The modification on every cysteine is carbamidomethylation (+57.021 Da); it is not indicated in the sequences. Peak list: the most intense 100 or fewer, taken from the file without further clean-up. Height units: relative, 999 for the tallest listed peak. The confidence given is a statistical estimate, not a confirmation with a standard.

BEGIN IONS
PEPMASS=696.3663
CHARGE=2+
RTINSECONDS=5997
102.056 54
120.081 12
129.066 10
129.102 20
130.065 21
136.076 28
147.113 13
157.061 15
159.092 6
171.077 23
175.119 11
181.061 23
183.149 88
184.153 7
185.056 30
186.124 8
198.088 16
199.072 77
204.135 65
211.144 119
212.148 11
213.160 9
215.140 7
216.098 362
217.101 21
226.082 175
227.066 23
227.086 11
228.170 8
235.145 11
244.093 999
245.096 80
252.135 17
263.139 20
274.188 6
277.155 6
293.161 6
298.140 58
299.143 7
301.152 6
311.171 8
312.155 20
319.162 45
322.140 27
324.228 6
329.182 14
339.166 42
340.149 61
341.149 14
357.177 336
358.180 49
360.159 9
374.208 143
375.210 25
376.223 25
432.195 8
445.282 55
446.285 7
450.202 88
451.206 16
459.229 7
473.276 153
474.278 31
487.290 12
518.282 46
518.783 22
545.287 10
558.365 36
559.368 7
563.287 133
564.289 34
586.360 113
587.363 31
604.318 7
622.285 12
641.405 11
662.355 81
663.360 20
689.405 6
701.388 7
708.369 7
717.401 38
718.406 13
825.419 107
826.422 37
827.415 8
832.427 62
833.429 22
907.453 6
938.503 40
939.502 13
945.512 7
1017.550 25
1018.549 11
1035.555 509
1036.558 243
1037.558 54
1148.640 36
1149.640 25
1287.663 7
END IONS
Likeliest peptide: NEIPLYVLMDGK (0.99)
PTMs: none; Chemical formula: C63H102N14O19S; Theoretical neutral mass: 1390.7166 Da; Precursor error: +1.0 ppm; Cleavages seen: 10 of 11; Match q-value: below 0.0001; Protein match: Valine--tRNA ligase (valS, A1B4H8); Residues: 324-335; Taxon: Paracoccus denitrificans; Precursor neutral mass: 1390.718 Da; Stretches of unproven order: N1-E2
Fragment ions:
244.093	b2
1035.555	y9
216.098	a2
357.177	b3
1036.558	y9 isotope
226.082	b2-H2O
473.276	internal-PLYV
374.208	internal-PLY
563.287	y5
211.144	internal-IP
586.360	internal-PLYVL
825.419	y7
450.202	y4
183.149	internal-IP-CO
662.355	y6
245.096	b2 isotope
204.135	y2
340.149	b3-NH3
102.056	imm(E)
1037.558	y9 2nd isotope
358.180	b3 isotope
518.282	y9 2+
319.162	y3
339.166	b3-H2O
938.503	y8
717.401	internal-PLYVLM
826.422	y7 isotope
1148.640	y10
564.289	y5 isotope
587.363	internal-PLYVL isotope
474.278	internal-PLYV isotope
136.076	imm(Y)
376.223	internal-LYV
1149.640	y10 isotope
1017.550	y9-H2O
375.210	internal-PLY isotope
227.066	b2-NH3
518.783	y9 2+ isotope
217.101	a2 isotope
263.139	internal-YV
663.360	y6 isotope
129.102	y1-H2O
451.206	y4 isotope
329.182	a3
341.149	b3-NH3 isotope
147.113	y1
718.406	internal-PLYVLM isotope
939.502	y8 isotope
487.290	internal-IPLY
1018.549	y9-H2O isotope
212.148	internal-IP isotope
227.086	b2-H2O isotope
235.145	internal-YV-CO
213.160	internal-VL
360.159	internal-LMD
432.195	y4-H2O
186.124	y2-H2O
184.153	internal-IP-CO isotope
459.229	internal-VLMD
324.228	internal-IPL
277.155	internal-LY
301.152	y3-H2O

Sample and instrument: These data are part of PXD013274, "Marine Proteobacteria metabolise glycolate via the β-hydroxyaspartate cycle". Derived from Paracoccus denitrificans PD1222. Sample conditions: strain: PD1222; material: cells; time: mid-exponential phase; extract: SDS lysate, tryptic peptides (SP3). Proteins were subjected to digestion with trypsin. Spectra from Q Exactive.